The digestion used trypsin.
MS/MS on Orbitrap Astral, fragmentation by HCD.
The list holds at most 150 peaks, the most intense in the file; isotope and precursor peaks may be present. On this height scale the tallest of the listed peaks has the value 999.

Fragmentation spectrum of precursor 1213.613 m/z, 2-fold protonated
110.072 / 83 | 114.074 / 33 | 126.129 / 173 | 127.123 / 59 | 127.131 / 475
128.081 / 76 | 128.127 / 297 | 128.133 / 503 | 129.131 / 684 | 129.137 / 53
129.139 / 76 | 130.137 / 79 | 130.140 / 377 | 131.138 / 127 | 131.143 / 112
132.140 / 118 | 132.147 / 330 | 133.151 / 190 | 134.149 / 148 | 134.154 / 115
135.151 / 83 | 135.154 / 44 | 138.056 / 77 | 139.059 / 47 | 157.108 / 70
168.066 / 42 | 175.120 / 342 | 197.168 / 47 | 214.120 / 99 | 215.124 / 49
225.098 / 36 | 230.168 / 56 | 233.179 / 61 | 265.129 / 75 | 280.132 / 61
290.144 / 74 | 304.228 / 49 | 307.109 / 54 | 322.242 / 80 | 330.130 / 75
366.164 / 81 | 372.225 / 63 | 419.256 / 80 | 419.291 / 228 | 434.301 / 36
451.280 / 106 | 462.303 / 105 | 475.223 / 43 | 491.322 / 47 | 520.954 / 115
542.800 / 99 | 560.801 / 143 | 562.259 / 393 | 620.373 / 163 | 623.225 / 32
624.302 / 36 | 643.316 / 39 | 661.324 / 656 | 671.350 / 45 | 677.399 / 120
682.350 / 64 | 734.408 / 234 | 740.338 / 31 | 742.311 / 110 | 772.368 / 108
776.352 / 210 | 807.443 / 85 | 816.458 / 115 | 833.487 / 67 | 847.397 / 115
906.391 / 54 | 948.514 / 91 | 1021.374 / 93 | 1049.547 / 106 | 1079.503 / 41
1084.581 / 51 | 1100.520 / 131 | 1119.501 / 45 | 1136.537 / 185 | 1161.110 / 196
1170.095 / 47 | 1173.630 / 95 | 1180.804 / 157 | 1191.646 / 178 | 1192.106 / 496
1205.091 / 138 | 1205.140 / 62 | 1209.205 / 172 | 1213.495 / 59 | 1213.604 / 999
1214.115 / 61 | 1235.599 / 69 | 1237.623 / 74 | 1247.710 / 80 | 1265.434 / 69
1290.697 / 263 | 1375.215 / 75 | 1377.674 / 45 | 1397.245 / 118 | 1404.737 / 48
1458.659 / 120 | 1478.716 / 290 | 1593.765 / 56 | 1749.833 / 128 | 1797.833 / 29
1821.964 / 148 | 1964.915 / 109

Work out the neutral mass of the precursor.
Neutral mass: 2425.211 Da; formula: (m/z − 1.00728) × 2.

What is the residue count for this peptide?
22 residues.

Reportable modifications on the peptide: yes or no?
Yes. Modification entry: a TMTpro tag on the N-terminus and citrullination on R1.

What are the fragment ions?
175.120 -> y_1 +R, 290.144 -> y_2 +D, 475.223 -> y_4 +NA, 562.259 -> y_5 +S, 661.324 -> y_6 +V, 776.352 -> y_7 +D, 1079.503 -> y_10 +GVF, 1136.537 -> y_11 +G, 1235.599 -> y_12 +V, 1377.674 -> y_14 +AA, 1478.716 -> y_15 +T, 1593.765 -> y_16 +D, 1749.833 -> y_18 +GV, 1964.915 -> y_21 +GTG, 462.303 -> b_1 +(tmtpro)-R(cit), 620.373 -> b_3 +GT, 677.399 -> b_4 +G, 734.408 -> b_5 +G, 833.487 -> b_6 +V, 948.514 -> b_7 +D, 1049.547 -> b_8 +T, 1191.646 -> b_10 +AA, 1290.697 -> b_11 +V, 1404.737 -> b_13 +GG, 157.108 -> y_1-H2O, 643.316 -> y_6-H2O, 906.391 -> y_8-NH3, 1119.501 -> y_11-NH3, 816.458 -> b_6-NH3, 1173.630 -> b_10-H2O, 434.301 -> a_1, 491.322 -> a_2, 1205.091 -> prec-NH3++, 214.120 -> int(GGV), 126.129 -> reporter, 127.123 -> reporter, 127.131 -> reporter, 128.127 -> reporter, 128.133 -> reporter, 129.131 -> reporter, 129.137 -> reporter, 129.139 -> reporter, 130.137 -> reporter, 130.140 -> reporter, 131.138 -> reporter, 131.143 -> reporter, 132.140 -> reporter, 132.147 -> reporter, 133.151 -> reporter, 134.149 -> reporter, 134.154 -> reporter, 135.151 -> reporter, 135.154 -> reporter

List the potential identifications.
(tmtpro)-R(cit)GTGGVDTAAVGGVFDVSNADR (90%)

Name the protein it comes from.
Creatine kinase B-type (CKB, P12277), residues 320 to 341.